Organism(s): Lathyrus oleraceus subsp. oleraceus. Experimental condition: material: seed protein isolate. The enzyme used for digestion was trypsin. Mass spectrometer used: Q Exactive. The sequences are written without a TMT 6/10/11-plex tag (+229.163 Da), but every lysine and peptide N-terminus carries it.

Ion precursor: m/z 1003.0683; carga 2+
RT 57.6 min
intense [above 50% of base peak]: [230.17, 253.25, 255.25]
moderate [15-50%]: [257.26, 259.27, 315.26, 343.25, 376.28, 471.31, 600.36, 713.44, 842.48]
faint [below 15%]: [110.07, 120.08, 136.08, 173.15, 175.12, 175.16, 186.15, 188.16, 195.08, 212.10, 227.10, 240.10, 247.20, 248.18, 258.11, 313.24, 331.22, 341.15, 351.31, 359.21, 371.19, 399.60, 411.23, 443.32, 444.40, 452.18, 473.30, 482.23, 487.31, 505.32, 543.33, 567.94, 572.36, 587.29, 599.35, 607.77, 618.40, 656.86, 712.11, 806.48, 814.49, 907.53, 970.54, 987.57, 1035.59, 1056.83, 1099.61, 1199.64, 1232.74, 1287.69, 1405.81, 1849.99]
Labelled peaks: y1 +K = 376.28, y2 +E = 505.32, y3 +L = 618.40, y5 +ST = 806.48, y6 +T = 907.53, y7 +Q = 1035.59, b1 +I = 343.25, b2 +Q = 471.31, b3 +E = 600.36, b4 +L = 713.44, b5 +E = 842.48, b6 +Q = 970.54, b8 +QT = 1199.64, y2-H2O = 487.31, a1 = 315.26, a2 = 443.32, a3 = 572.36, a5 = 814.49, internal-QEL = 371.19, cleaved tag = 230.17
Peptide call: IQELEQQTSTLEK (very high)
Molecular formula: C81[13C]8H151N19[15N]2O30 | Mass error: +3.8 ppm | Intensity explained: 45% | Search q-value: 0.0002 | Source protein: Uncharacterized protein (KIW84_074098, A0A9D4VSV0) | Species: Pisum sativum | Order taken from the database: S9-T10